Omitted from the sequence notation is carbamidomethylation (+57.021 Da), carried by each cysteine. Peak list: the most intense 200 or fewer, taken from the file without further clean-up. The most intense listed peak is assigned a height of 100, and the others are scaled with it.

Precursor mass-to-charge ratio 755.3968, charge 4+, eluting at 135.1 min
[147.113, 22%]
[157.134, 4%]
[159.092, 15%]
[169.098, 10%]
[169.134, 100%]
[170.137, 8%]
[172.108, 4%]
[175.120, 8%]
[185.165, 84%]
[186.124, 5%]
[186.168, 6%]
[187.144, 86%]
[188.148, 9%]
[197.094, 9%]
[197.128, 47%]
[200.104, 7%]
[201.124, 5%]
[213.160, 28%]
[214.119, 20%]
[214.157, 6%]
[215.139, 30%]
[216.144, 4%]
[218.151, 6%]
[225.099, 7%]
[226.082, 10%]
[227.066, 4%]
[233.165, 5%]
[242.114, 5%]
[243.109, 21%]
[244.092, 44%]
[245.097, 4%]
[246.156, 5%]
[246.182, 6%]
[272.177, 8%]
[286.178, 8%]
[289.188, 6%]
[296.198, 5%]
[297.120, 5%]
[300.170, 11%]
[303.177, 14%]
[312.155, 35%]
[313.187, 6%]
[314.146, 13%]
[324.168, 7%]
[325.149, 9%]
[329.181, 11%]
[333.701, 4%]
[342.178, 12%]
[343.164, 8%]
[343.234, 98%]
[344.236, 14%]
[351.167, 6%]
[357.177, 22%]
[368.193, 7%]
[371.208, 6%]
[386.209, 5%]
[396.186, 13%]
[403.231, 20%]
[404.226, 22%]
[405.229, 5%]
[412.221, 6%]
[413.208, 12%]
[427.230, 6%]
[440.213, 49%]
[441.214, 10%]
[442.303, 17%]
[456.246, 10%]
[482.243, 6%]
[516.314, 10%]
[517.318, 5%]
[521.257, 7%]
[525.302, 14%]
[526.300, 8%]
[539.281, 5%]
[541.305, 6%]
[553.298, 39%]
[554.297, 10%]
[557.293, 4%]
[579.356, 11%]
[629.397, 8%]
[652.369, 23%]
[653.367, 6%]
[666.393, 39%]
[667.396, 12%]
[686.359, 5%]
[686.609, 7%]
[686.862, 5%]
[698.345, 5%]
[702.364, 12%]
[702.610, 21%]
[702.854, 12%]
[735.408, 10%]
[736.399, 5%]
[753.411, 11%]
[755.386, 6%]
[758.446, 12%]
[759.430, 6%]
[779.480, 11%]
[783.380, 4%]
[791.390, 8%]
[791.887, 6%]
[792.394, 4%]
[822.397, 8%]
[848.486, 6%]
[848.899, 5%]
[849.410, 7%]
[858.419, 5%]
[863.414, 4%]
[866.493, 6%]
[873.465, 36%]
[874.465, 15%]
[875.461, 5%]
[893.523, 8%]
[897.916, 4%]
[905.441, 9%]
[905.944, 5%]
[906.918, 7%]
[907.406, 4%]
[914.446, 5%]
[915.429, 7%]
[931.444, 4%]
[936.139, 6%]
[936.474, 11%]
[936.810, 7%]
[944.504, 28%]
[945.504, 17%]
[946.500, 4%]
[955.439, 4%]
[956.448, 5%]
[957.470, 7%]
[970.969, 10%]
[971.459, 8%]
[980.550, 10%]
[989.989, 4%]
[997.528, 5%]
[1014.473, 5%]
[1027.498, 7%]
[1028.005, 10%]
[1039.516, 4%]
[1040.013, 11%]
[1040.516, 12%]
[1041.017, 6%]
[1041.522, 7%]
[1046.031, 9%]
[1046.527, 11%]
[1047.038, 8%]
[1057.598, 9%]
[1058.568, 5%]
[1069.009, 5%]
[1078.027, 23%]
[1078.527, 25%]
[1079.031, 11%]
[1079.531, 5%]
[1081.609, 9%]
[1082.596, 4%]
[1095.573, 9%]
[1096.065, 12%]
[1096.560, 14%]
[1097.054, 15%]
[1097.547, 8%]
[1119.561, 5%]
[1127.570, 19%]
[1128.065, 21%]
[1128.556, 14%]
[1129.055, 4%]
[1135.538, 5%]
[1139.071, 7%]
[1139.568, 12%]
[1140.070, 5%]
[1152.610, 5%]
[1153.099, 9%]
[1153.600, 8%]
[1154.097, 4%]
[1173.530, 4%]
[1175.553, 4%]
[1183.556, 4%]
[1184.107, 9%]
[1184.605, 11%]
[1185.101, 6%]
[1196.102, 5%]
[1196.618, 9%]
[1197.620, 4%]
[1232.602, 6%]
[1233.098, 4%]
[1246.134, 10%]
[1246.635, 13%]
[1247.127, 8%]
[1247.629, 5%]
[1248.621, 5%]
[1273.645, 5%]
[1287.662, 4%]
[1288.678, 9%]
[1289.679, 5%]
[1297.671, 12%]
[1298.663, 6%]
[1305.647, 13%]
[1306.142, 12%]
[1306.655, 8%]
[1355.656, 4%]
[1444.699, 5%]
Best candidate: LVPVDQIVTLMLDHM(ox)TDTSNISHVPVK
Certainty: high
Calculated mass: 3017.5566 Da; Precursor error: +0.5 ppm; Explained intensity: 43%; Cleavages seen: 23 of 26; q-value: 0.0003; Source protein: Triokinase/FMN cyclase (Tkfc, Q4KLZ6); Organism: Rattus norvegicus; Precursor neutral mass: 3017.558 Da; Residues the ladder does not order: L1-V2, P3-V4, D5-Q6
Peaks accounted for: [(147.113, "y1"), (246.182, "y2"), (343.234, "y3"), (442.303, "y4"), (579.356, "y5"), (666.393, "y6"), (333.701, "y6++"), (779.480, "y7"), (893.523, "y8"), (980.550, "y9"), (1081.609, "y10"), (541.305, "y10++"), (1196.618, "y11"), (1297.671, "y12"), (1444.699, "y13"), (482.243, "y13+++"), (791.390, "y14++"), (848.899, "y15++"), (905.441, "y16++"), (970.969, "y17++"), (1027.498, "y18++"), (1078.027, "y19++"), (1127.570, "y20++"), (1184.107, "y21++"), (1305.647, "y23++"), (936.139, "y25+++"), (213.160, "b2"), (652.369, "b6"), (1046.031, "y19-CH4SO++"), (1069.009, "y19-H2O++"), (1095.573, "y20-CH4SO++"), (1273.645, "y23-CH4SO++"), (185.165, "a2"), (296.198, "internal VPV"), (312.155, "internal PVD"), (324.168, "internal SHV"), (343.164, "internal VDQ"), (357.177, "internal DQI"), (440.213, "internal PVDQ"), (456.246, "internal VDQI"), (553.298, "internal PVDQI"), (186.168, "a2 isotope"), (344.236, "y3 isotope"), (441.214, "internal PVDQ isotope"), (554.297, "internal PVDQI isotope"), (653.367, "b6 isotope"), (667.396, "y6 isotope"), (791.887, "y14++ isotope"), (792.394, "y14++ 2nd isotope"), (905.944, "y16++ isotope"), (936.474, "y25+++ isotope"), (936.810, "y25+++ 2nd isotope"), (1028.005, "y18++ isotope"), (1046.527, "y19-CH4SO++ isotope"), (1047.038, "y19-CH4SO++ 2nd isotope"), (1078.527, "y19++ isotope"), (1079.031, "y19++ 2nd isotope"), (1079.531, "y19++ 3rd isotope"), (1096.065, "y20-CH4SO++ isotope"), (1096.560, "y20-CH4SO++ 2nd isotope"), (1097.054, "y20-CH4SO++ 3rd isotope"), (1128.065, "y20++ isotope"), (1184.605, "y21++ isotope"), (1185.101, "y21++ 2nd isotope"), (1197.620, "y11 isotope"), (1306.142, "y23++ isotope"), (1306.655, "y23++ 2nd isotope")]

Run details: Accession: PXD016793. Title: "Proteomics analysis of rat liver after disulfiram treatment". Species sampled: Rattus norvegicus. Sample details: strain: Sprague-Dawley; material: liver; treatment: disulfiram; dose: 100 mg/kg body weight; medium: standard diet; time: 12 weeks. Protease: trypsin. Measured on Q Exactive (HCD).